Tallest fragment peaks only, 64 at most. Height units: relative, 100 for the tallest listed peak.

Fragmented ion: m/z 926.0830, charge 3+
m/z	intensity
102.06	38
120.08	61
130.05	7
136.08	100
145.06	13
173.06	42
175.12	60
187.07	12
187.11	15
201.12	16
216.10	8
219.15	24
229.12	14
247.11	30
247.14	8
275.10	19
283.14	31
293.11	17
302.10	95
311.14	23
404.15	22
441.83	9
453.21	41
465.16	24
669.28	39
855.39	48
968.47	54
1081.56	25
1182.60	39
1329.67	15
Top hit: DGEYFVEYDGGNTFTILK[+58.0055]TDYDR, medium, 75% / none of these, very low, 25%
Precursor neutral mass: 2775.227 Da
Peaks accounted for: 175.12 y(1) +R | 453.21 y(3) +YD | 669.28 y(5) +TD | 855.39 y(6) +K[+58.0055] | 968.47 y(7) +L | 1081.56 y(8) +I | 1182.60 y(9) +T | 1329.67 y(10) +F | 173.06 b(2) +DG | 302.10 b(3) +E | 465.16 b(4) +Y | 145.06 a(2) | 187.07 GE internal | 201.12 VE-CO internal | 216.10 NT internal | 219.15 FV-CO internal | 229.12 VE internal | 247.14 FV internal | 275.10 EY-H2O internal | 283.14 YF-CO internal | 293.11 EY internal | 311.14 YF internal | 102.06 imm(E) | 120.08 imm(F) | 136.08 imm(Y)

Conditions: The sample was sourced from Rattus norvegicus. Sample conditions: method: nanoLC-MS/MS, data-dependent acquisition, label-free. Protein cleavage by trypsin.